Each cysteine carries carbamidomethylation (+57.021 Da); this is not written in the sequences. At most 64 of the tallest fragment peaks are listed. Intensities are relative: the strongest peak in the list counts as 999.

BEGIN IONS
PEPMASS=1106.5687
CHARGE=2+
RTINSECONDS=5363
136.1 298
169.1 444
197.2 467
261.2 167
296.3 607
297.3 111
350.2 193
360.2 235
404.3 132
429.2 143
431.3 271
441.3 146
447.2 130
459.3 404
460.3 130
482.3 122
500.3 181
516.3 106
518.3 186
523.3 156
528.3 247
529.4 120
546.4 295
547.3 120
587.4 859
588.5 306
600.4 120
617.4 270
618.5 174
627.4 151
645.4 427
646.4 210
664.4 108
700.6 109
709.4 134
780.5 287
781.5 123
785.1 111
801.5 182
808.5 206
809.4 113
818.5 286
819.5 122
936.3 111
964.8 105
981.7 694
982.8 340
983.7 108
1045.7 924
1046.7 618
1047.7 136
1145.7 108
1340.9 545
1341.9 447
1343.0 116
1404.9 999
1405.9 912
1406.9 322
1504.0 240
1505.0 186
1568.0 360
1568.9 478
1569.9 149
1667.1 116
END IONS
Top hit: EGYPVVYPYVPM(+15.99)TLPIETK
Probability: 99%
Close rivals: n/a
Modified residues: oxidation on M12 | Calculated monoisotopic mass: 2211.1173 Da | Precursor error: +2.5 ppm | Intensity explained: 54% | Bond coverage: 9 of 18 | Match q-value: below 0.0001 | Source protein: Uncharacterized protein (TGME49_226570, A0A125YGY9) | Protein positions: 114-132 | Observed mass: 2211.123 Da
Peak identities:
- y12, 1404.9
- y9, 1045.7
- y12+i, 1405.9
- y5, 587.4
- y9+i, 1046.7
- b2-H2O, 169.1
- b6, 645.4
- y13, 1568.0
- y5+i, 588.5
- imm. Y, 136.1
- b5, 546.4
- a7, 780.5
- a6, 617.4
- b5-H2O, 528.3
- y3-NH3, 360.2
- b6+i, 646.4
- b7, 808.5
- b3, 350.2
- a5, 518.3
- y7, 801.5
- y9(2+), 523.3
- b6-H2O, 627.4
- b4-H2O, 429.2
- b4, 447.2
- b5+i, 547.3
- y14, 1667.1
- b7+i, 809.4
- y6, 700.6

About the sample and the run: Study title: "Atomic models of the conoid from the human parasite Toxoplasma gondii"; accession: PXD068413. Organism: Toxoplasma gondii. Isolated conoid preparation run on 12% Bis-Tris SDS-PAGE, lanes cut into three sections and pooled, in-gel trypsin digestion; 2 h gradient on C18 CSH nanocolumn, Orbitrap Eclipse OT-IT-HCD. enzyme=trypsin. What were the spectra measured on? Orbitrap Eclipse. Fragment m/z values are accurate only to about 0.5.